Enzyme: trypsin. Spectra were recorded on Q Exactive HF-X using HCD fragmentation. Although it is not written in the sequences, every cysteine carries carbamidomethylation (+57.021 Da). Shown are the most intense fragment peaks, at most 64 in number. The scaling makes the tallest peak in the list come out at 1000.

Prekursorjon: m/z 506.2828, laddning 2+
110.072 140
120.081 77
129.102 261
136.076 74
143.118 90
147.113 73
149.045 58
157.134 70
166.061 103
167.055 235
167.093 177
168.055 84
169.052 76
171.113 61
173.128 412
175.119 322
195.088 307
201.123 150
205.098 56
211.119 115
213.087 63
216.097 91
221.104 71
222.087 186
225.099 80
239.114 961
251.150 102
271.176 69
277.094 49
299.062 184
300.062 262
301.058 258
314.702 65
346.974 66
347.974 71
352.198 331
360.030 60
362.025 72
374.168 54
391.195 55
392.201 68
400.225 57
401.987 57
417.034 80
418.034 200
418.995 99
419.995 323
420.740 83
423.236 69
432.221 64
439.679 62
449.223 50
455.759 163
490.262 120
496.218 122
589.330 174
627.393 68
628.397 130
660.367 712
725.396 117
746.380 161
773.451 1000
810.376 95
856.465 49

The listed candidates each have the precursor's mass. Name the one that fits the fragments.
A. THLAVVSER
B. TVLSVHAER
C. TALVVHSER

A, peptide THLAVVSER.

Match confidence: 99%
Explained peaks:
- 773.451: y7
- 239.114: b2
- 660.367: y6
- 352.198: b3
- 175.119: y1
- 589.330: y5
- 455.759: y8^2+
- 110.072: imm. H
- 490.262: y4
- 211.119: a2
- 251.150: int(HL)
- 143.118: int(AV-CO)
- 221.104: b2-H2O
- 423.236: b4
- 171.113: int(AV)
- 391.195: y3
- 374.168: y3-NH3